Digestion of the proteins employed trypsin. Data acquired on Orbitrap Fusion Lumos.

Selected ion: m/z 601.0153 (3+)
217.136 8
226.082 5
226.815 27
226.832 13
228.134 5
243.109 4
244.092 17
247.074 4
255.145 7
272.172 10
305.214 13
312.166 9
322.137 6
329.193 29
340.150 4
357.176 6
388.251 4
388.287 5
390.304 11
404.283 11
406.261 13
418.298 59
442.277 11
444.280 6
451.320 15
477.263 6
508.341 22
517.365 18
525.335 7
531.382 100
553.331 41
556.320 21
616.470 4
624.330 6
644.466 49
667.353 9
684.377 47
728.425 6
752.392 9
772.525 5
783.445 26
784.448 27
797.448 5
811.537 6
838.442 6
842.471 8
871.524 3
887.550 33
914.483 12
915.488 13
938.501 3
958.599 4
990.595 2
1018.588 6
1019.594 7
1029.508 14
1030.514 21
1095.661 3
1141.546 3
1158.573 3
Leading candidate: (tmtpro)-ILLQDMVQNIGPR (near certain)
Theoretical neutral mass: 1800.0252 Da | Error: -0.6 ppm | Bond coverage: 11 of 12 | From protein: Probable O-linked GlcNAc transferase (Bd3840, Q6MGT2) | Species: Bdellovibrio bacteriovorus | Neutral mass: 1800.024 Da
What each peak is: b2+ at 531.38, b1+ at 418.30, b3+ at 644.47, y6+ at 684.38, b5+ at 887.55, y3+ at 329.19, y7+ at 783.45, y5+ at 556.32, internal QD at 244.09, y9+ at 1029.51, y8+ 13C at 915.49, whole tag at 305.21, y8+ at 914.48, a1+ at 390.30, y4+ at 442.28, y2+ at 272.17, y3-NH3+ at 312.17, y6-NH3+ at 667.35, b6+ 13C at 1019.59, y2-NH3+ at 255.15, b6+ at 1018.59, internal LQD at 357.18, b4+ at 772.53, internal VQ at 228.13, internal DM at 247.07, internal QN at 243.11, a3+ at 616.47, a6+ at 990.60